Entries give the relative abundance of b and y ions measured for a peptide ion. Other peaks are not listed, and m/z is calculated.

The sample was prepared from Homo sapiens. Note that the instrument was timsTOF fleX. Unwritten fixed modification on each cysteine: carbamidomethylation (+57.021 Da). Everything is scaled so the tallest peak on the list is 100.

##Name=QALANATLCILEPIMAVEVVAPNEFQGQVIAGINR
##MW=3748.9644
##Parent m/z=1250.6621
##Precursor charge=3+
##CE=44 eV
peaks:
(856.958,12%) (y16++)
(906.492,69%) (y17++)
(927.537,9%) (y9)
(943.467,71%) (b9)
(971.013,80%) (y18++)
(1020.547,100%) (y19++)
(1055.596,44%) (y10)
(1056.551,30%) (b10)
(1121.586,31%) (y21++)
(1169.635,22%) (b11)
(1298.677,47%) (b12)
//

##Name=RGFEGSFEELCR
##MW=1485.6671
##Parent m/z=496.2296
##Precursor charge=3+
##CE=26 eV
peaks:
(706.319,60%) (y5)
(853.387,21%) (y6)
(910.405,37%) (b8)
(940.419,100%) (y7)
(997.441,100%) (y8)
(1039.448,88%) (b9)
//

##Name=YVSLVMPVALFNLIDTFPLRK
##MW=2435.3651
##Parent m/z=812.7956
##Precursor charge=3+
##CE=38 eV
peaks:
(872.511,51%) (y15++)
(876.494,100%) (y7)
(889.485,16%) (b8)
(938.032,61%) (y16++)
(960.522,40%) (b9)
(987.566,81%) (y17++)
(989.578,88%) (y8)
(1044.108,56%) (y18++)
(1073.606,14%) (b10)
(1087.624,86%) (y19++)
(1102.662,13%) (y9)
(1145.637,73%) (b20++)
//

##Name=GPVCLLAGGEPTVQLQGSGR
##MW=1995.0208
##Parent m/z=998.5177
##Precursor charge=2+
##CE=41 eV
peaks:
(640.349,36%) (b6)
(945.511,23%) (y9)
(954.471,98%) (b10)
(1042.564,82%) (y10)
(1051.524,100%) (b11)
(1285.650,77%) (y13)
//

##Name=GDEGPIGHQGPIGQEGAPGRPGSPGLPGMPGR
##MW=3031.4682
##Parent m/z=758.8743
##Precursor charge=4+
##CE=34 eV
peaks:
(845.428,100%) (y18++)
(891.396,42%) (b9)
(937.968,96%) (y20++)
(948.417,42%) (b10)
(1158.554,100%) (b12)
//

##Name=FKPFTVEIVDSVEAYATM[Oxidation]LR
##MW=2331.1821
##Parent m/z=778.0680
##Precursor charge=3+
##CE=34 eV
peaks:
(770.387,8%) (y6)
(841.424,10%) (y7)
(849.451,7%) (b7)
(962.535,28%) (b8)
(970.466,100%) (y8)
(1029.017,18%) (y18++)
(1061.603,20%) (b9)
(1069.535,61%) (y9)
(1156.567,23%) (y10)
(1562.810,8%) (b14)
//

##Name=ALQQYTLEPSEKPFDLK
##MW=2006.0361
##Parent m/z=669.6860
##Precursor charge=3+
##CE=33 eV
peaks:
(847.935,7%) (y14++)
(876.483,34%) (y7)
(911.965,32%) (y15++)
(930.973,42%) (b16++)
(963.515,12%) (y8)
(1060.567,100%) (y9)
//

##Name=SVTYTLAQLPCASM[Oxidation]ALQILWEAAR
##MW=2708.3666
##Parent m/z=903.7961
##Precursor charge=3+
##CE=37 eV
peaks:
(858.483,13%) (y7)
(864.446,55%) (b8)
(866.929,100%) (y15++)
(923.471,76%) (y16++)
(977.530,26%) (b9)
(986.542,57%) (y8)
(987.500,53%) (y17++)
(1023.019,64%) (y18++)
(1074.583,48%) (b10)
(1079.561,42%) (y19++)
(1170.663,29%) (y10)
//

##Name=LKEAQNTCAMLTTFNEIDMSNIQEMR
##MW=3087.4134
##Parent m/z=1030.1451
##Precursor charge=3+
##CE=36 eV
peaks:
(862.411,37%) (b15++)
(877.420,15%) (y7)
(914.914,7%) (y15++)
(926.932,51%) (b16++)
(971.456,79%) (y16++)
(983.474,100%) (b17++)
(1008.460,46%) (y8)
(1040.988,49%) (b18++)
(1072.495,9%) (y18++)
(1106.508,18%) (b19++)
(1123.487,14%) (y9)
(1150.024,42%) (b20++)
//

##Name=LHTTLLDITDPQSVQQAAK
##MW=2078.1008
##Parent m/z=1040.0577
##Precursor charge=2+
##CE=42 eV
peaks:
(907.525,39%) (b8)
(956.516,36%) (y9)
(1008.572,79%) (b9)
(1071.543,39%) (y10)
(1123.599,100%) (b10)
//

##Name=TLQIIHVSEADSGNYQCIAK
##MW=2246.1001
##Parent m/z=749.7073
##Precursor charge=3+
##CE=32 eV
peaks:
(619.323,28%) (y5)
(782.387,26%) (y6)
(839.878,44%) (y15++)
(892.525,55%) (b8)
(896.420,30%) (y16++)
(896.429,42%) (y7)
(952.962,64%) (y17++)
(953.451,19%) (y8)
(958.944,52%) (b17++)
(1015.486,78%) (b18++)
(1016.991,100%) (y18++)
(1021.568,42%) (b9)
(1040.483,40%) (y9)
(1073.533,69%) (y19++)
//

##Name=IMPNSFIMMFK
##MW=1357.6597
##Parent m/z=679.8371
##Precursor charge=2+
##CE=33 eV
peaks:
(816.415,76%) (y6)
(903.447,48%) (y7)
(934.453,100%) (b8)
(1017.490,19%) (y8)
(1114.542,41%) (y9)
//

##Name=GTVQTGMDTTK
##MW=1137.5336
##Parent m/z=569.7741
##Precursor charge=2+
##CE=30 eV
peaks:
(753.345,4%) (y7)
(881.403,3%) (y8)
(891.388,3%) (b9)
(980.472,100%) (y9)
(992.435,14%) (b10)
//

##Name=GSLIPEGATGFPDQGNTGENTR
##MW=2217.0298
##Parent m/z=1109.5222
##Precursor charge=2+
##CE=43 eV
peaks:
(826.430,48%) (b9)
(848.386,100%) (y8)
(883.452,64%) (b10)
(976.444,59%) (y9)
(1030.520,67%) (b11)
(1188.524,89%) (y11)
//